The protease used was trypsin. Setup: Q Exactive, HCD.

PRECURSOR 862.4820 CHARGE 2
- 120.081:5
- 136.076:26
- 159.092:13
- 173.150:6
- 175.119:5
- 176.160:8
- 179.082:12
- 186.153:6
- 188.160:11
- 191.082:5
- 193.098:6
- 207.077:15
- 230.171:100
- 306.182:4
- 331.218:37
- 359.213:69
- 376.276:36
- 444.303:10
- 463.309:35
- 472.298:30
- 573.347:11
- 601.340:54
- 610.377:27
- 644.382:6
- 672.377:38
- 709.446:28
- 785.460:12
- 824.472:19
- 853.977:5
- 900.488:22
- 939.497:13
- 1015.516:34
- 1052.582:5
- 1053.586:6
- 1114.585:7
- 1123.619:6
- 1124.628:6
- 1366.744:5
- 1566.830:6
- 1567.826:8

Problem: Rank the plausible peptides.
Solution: [+229.1629]-ELEALDDVFSK[+229.1629] (99%)

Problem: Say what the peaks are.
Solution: immonium F 120.081, cleaved tag 230.171, a1 331.218, b1 359.213, y1 376.276, a2 444.303, y2 463.309, b2 472.298, a3 573.347, b3 601.340, y3 610.377, a4 644.382, b4 672.377, y4 709.446, b5 785.460, y5 824.472, b6 900.488, y6 939.497, b7 1015.516, y7 1052.582, y7 isotope 1053.586, b8 1114.585, y8 1123.619, y8 isotope 1124.628

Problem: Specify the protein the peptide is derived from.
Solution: Neudesin (Nenf, Q9CQ45), residues 120 to 130.

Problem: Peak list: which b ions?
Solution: b1, b2, b3, b4, b5, b6, b7 and b8.

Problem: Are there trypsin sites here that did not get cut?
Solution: Zero missed sites.

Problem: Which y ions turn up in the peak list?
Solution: y1, y2, y3, y4, y5, y6, y7 and y8.